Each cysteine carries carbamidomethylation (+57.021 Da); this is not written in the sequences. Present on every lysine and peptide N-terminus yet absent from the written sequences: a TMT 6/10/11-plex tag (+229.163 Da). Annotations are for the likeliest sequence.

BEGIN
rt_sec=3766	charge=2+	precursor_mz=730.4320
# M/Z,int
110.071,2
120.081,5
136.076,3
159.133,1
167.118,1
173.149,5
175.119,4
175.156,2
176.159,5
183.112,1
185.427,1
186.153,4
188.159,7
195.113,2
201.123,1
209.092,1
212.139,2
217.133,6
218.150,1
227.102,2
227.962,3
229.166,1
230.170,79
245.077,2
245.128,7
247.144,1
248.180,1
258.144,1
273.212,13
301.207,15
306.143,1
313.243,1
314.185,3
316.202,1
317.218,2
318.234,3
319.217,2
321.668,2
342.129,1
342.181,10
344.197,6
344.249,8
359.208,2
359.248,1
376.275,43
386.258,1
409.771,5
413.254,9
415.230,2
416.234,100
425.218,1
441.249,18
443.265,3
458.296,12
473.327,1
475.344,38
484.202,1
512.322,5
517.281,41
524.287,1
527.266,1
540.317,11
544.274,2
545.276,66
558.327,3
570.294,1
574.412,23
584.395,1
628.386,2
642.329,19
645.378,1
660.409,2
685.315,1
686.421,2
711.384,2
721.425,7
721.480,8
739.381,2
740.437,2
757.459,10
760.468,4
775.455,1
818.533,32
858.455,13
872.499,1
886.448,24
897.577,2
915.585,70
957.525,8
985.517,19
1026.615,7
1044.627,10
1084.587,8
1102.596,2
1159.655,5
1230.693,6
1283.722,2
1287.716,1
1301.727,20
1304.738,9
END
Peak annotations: 376.275 (y1), 475.344 (y2), 574.412 (y3), 721.480 (y4), 818.533 (y5), 409.771 (y5 2+), 915.585 (y6), 458.296 (y6 2+), 1044.627 (y7), 1159.655 (y8), 301.207 (b1), 416.234 (b2), 545.276 (b3), 642.329 (b4), 739.381 (b5), 886.448 (b6), 985.517 (b7), 1084.587 (b8), 359.248 (y1-NH3), 1026.615 (y7-H2O), 527.266 (b3-H2O), 273.212 (a1), 517.281 (a3), 711.384 (a5), 858.455 (a6), 957.525 (a7), 721.425 (prec-H2O 2+), 167.118 (internal-PP-CO), 195.113 (internal-PP), 209.092 (internal-EP-H2O), 217.133 (internal-PF-CO), 227.102 (internal-EP), 245.077 (internal-DE), 245.128 (internal-PF), 247.144 (internal-FV), 342.129 (internal-DEP), 342.181 (internal-PPF), 344.197 (internal-PFV), 441.249 (internal-PPFV), 443.265 (internal-PFVV), 540.317 (internal-PPFVV), 120.081 (immonium F), 230.170 (whole tag)
What it could be:
- ADEPPFVVK (prob. 99%)
Formula: C63[13C]8H112N12[15N]2O18; Mass error: +0.4 ppm; Explained intensity: 82%; Backbone bonds with an ion: 8 of 8; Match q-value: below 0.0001; Source protein: DNA topoisomerase 1 (Top1, P30189); Protein positions: 291-299; Neutral mass: 1458.849 Da; Residues whose order the peaks leave open: none

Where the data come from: The sample analysed here came from Drosophila melanogaster. Experimental condition: material: embryos; time: 18-24 h after egg laying; extract: anti-HA immunoprecipitation; mixed conditions: BRWD3-HA IP and Oregon-R control IP, 3 replicates each. enzyme=trypsin. Note that the data were acquired on Orbitrap Fusion with HCD fragmentation.